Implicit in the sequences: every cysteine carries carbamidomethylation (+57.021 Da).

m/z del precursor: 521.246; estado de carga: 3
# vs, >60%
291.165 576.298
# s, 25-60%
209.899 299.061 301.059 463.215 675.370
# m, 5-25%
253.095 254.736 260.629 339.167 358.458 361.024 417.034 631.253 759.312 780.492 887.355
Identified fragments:
253.095,DH internal
291.165,y3
463.215,y5
576.298,y6
631.253,b5
675.370,y7
759.312,b6
887.355,b7
Match: YDHSQQQVLGDGSK
Reliability: 90%
Also possible: none
Modifications: none | Chemical formula: C65H100N20O25 | Share of listed intensity explained: 58% | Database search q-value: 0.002 | Protein: Cytochrome f (petA, P26293)

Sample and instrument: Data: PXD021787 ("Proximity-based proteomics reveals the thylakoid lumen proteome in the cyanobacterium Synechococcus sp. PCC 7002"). Species in the dataset: Synechococcus sp. and Picosynechococcus sp. PCC 7002. In vivo biotin-phenol/H2O2 labelling, bead-beating lysis in RIPA buffer, streptavidin bead enrichment, on-bead trypsin digestion, STAGE-tip desalting; nanoLC on BEH C18 with a 160 min gradient, Q Exactive HF-X top-12 DDA; MaxQuant LFQ. Experimental condition: strain: PCC 7002; material: cells; medium: A+ medium, 37 °C, continuous light; treatment: biotin-phenol 2.5 mM 30 min then H2O2 10 mM 1 min (APEX2 labelling); extract: streptavidin enrichment of biotinylated proteins, on-bead trypsin digest. The proteins underwent trypsin digestion. Spectra from Q Exactive HF-X. Where isotope peaks gave a fragment's charge, it was converted to its singly charged m/z.